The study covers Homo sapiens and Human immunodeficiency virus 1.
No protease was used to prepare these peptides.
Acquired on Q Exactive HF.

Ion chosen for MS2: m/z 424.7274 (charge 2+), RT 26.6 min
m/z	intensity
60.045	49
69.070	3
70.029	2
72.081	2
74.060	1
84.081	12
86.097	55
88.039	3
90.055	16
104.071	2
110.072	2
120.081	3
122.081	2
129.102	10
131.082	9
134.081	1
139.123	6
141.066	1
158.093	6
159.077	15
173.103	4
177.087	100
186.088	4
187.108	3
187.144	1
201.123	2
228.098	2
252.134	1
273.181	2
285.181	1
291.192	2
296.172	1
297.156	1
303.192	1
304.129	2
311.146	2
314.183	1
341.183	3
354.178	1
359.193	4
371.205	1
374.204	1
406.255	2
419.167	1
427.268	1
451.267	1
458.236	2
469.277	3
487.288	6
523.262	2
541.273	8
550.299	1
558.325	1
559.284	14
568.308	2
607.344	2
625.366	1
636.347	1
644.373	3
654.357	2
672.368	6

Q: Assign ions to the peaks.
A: 90.055 -> y1, 177.087 -> y2, 186.088 -> b2, 314.183 -> b3, 371.205 -> b4, 458.236 -> b5, 559.284 -> b6, 672.368 -> b7, 159.077 -> y2-H2O, 359.193 -> y8-NH3++, 296.172 -> b3-H2O, 297.156 -> b3-NH3, 354.178 -> b4-NH3, 541.273 -> b6-H2O, 654.357 -> b7-H2O, 158.093 -> a2, 644.373 -> a7, 201.123 -> int(IS), 374.204 -> int(KGST), 60.045 -> S immonium, 74.060 -> T immonium, 84.081 -> K-NH3 immonium, 86.097 -> L/I immonium

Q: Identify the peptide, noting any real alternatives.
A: NAKGSTISA (very high)

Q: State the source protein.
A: Protein max (MAX, P61244, Homo sapiens), residues 125 to 133.